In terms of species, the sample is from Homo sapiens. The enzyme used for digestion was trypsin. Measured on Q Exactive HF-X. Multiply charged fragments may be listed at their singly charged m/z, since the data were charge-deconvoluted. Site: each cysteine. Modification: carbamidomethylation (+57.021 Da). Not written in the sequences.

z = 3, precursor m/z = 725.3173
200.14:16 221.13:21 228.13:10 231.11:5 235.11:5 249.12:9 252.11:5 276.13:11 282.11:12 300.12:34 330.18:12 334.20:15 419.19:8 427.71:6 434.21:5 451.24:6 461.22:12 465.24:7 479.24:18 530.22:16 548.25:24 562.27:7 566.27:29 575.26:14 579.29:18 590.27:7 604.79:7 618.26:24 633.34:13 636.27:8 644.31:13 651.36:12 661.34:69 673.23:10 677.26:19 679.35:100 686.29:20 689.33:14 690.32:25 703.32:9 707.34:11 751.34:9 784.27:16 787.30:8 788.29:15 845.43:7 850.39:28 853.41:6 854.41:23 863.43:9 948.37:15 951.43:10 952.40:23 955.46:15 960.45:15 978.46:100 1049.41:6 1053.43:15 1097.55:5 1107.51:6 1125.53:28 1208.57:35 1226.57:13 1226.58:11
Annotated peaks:
y5 673.23
y7 948.37
y8 1049.41
b2 228.13
b4 479.24
b5 566.27
b6 679.35
b8 863.43
b9 978.46
b10 1125.53
b11 1226.58
y3-H3PO4 330.18
y4-H3PO4 461.22
y5-H3PO4 575.26
y6-H3PO4 703.32
y6-NH3 784.27
y7-H3PO4 850.39
y8-H3PO4 951.43
b4-H2O++ 231.11
b5-H2O 548.25
b6-H2O 661.34
b8-H2O 845.43
b9-H2O 960.45
b11-H2O 1208.57
b11-H2O++ 604.79
a2 200.14
a4 451.24
a6 651.36
int. FT-CO 221.13
int. FT 249.12
int. NH 252.11
int. FQ 276.13
int. PSD-H2O 282.11
int. PSD 300.12
Leading candidate: NLNHSLPSDFTFQNMNS[+79.9663]K - high, 99%
Formula: C90H137N26O33PS
Theoretical neutral mass: 2172.9300 Da
Mass error: +0.0 ppm
Share of listed intensity explained: 66%
Bonds covered: 9 of 17
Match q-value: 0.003
From protein: Serine/threonine-protein kinase 38 (STK38, Q15208)
Taxon: Homo sapiens
Order taken from the database: N1-L2, N3-H4, P7-S8, F12-Q13, N14-K18